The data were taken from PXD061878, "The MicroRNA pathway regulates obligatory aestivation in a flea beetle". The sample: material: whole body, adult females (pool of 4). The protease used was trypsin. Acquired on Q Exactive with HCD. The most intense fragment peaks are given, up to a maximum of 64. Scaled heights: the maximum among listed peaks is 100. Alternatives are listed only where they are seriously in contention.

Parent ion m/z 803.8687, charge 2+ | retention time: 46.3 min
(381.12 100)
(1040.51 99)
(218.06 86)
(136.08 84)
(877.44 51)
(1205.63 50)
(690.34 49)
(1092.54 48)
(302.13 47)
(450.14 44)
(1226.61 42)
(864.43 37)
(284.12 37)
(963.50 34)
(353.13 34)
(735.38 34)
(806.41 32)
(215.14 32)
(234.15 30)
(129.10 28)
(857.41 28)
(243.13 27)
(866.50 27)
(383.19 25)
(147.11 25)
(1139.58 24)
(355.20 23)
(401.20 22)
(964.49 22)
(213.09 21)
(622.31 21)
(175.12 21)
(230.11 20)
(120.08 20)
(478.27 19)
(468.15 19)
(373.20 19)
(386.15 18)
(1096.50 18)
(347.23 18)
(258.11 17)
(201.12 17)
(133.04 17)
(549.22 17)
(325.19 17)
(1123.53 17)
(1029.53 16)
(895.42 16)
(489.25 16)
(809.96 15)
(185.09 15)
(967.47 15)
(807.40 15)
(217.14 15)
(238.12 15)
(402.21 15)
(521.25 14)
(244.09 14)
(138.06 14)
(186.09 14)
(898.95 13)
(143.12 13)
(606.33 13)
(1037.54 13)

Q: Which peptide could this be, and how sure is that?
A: C[+57.0215]GYSVYAAEQMISK (prob. 99%)

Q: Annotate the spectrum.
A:
y1	147.11
y2	234.15
y3	347.23
y4	478.27
y5	606.33
y7	806.41
y8	877.44
y9	1040.51
y10	1139.58
y11	1226.61
b2	218.06
b3	381.12
b4	468.15
y1-H2O	129.10
b4-H2O	450.14
b5-H2O	549.22
a1	133.04
a3	353.13
IS internal	201.12
EQ-CO internal	230.11
EQ internal	258.11
imm(Y)	136.08

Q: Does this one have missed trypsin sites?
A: Missed sites: 0.

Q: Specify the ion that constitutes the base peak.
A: The identity of the m/z 381.12 peak is b3: the first 3 residues (CGY), charge 1+.

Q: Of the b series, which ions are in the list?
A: b2, b3 and b4.

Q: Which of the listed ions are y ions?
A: y1, y2, y3, y4, y5, y7, y8, y9, y10 and y11.